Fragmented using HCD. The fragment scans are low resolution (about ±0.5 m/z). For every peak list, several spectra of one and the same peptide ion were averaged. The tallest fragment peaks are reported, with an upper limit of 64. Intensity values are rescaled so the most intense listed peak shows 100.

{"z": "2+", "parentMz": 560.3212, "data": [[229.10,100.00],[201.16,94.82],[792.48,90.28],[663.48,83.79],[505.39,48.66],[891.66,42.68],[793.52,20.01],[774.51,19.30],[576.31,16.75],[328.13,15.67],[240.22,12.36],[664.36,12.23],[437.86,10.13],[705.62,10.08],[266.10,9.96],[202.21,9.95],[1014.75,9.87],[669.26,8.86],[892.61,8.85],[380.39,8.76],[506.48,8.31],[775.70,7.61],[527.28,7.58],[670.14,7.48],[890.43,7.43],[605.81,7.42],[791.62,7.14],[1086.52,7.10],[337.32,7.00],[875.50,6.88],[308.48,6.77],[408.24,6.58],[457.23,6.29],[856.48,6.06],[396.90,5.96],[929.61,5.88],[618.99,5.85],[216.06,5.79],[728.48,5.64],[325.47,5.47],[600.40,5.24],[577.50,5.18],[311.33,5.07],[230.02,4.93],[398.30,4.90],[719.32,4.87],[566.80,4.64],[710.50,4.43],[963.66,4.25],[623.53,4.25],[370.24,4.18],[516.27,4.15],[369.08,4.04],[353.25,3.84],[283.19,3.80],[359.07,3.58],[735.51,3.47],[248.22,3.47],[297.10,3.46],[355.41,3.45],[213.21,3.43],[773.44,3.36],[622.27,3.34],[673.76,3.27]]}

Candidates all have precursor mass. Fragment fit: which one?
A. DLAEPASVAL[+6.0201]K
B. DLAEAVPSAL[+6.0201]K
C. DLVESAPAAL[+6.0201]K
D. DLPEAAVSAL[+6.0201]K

C
Per candidate, the matched b and y ions number 4 for A, 4 for B, 12 for C and 4 for D.

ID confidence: firm
Assigned peaks:
266.10,y2+
337.32,y3+
408.24,y4+
505.39,y5+
576.31,y6+
663.48,y7+
792.48,y8+
891.66,y9+
229.10,b2+
328.13,b3+
457.23,b4+
248.22,y2-H2O+
774.51,y8-H2O+
201.16,a2+
516.27,a5+
506.48,y5+ M+1
577.50,y6+ M+1
664.36,y7+ M+1
775.70,y8-H2O+ M+1
793.52,y8+ M+1
892.61,y9+ M+1